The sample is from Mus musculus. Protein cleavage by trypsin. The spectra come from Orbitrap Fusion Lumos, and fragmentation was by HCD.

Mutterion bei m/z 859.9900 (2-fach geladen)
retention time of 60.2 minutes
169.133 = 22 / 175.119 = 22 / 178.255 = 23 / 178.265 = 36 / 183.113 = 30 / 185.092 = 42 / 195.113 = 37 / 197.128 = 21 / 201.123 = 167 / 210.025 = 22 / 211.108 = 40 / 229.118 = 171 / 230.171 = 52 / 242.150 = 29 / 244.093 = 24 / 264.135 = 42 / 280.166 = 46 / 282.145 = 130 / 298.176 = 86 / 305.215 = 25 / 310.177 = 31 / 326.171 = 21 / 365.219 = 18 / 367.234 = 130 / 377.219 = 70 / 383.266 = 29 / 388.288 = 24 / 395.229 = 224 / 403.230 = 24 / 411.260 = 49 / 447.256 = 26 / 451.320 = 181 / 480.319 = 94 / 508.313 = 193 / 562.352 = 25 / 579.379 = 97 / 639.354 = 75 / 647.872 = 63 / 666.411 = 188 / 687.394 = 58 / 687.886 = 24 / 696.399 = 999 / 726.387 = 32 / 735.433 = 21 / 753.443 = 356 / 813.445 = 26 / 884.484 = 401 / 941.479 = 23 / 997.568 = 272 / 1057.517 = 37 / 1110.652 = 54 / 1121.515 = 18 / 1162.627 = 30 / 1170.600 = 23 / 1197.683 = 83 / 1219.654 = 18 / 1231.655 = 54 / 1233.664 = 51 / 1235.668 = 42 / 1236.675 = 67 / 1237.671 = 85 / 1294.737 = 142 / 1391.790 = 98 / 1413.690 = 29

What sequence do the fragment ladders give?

The precursor sits at m/z 859.9900 with charge 2+, so the neutral mass is 1717.965 Da.

With water plus a proton (19.018) as the starting point, the y ladder from the C-terminus reads:
y1 451.320: +432.302 = K(+304.21)
y2 579.379: +128.059 = Q
y3 666.411: +87.032 = S
y4 753.443: +87.032 = S
y5 884.484: +131.041 = M
y6 997.568: +113.084 = L/I
y7 1110.652: +113.084 = L/I
y8 1197.683: +87.031 = S
y9 1294.737: +97.054 = P
y10 1391.790: +97.053 = P
Gap between the last y ion and the whole peptide (MH+): 327.18 = an open gap

Sequence with mass gaps: <gap 327.18>PPSLLMSSQK(tmtpro). L = Leu or Ile.

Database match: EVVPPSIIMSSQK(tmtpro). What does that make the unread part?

327.18 Da is EVV, whose residues add up to 327.179.
The peptide's calculated mass is 1717.961 Da.

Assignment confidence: very high, 99%
Annotation: 169.133 internal VP-28; 185.092 internal PS; 195.113 internal PP; 197.128 internal VP; 201.123 a2; 211.108 b2-18; 229.118 b2; 264.135 internal PPS-18; 280.166 internal PSI-18; 282.145 internal PPS; 298.176 internal PSI; 305.215 cleaved tag; 310.177 b3-18; 395.229 internal PPSI; 411.260 internal PSII; 451.320 y1; 508.313 internal PPSII; 562.352 y2-17; 579.379 y2; 639.354 y9-17(2+); 647.872 y9(2+); 666.411 y3; 687.394 y10-18(2+); 687.886 y10-17(2+); 696.399 y10(2+); 735.433 y4-18; 753.443 y4; 884.484 y5; 997.568 y6; 1110.652 y7; 1197.683 y8; 1294.737 y9; 1391.790 y10